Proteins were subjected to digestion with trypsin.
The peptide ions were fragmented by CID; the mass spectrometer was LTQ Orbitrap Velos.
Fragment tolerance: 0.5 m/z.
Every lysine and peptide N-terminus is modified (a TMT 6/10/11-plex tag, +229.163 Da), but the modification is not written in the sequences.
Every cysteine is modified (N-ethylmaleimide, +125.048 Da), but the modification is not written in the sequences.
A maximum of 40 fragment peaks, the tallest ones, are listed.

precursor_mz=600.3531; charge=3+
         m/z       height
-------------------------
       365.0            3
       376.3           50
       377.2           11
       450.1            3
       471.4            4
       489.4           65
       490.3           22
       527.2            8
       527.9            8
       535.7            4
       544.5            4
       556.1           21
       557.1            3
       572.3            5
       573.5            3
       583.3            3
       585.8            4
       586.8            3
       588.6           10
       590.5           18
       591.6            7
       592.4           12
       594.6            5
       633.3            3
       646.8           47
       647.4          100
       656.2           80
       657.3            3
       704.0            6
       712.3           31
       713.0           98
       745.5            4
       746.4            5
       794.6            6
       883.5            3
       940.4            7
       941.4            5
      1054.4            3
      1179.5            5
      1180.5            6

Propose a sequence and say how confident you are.
- VFDYEGLGSLLK [0.99]

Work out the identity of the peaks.
376.3 y1, 489.4 y2, 746.4 y5, 883.5 b5, 940.4 b6, 527.2 b7^2, 556.1 b8^2, 656.2 b10^2, 712.3 b11^2, 1179.5 b9-H2O, 590.5 b9-H2O^2, 646.8 b10-H2O^2, 594.6 precursor-H2O^3, 377.2 y1+i, 490.3 y2+i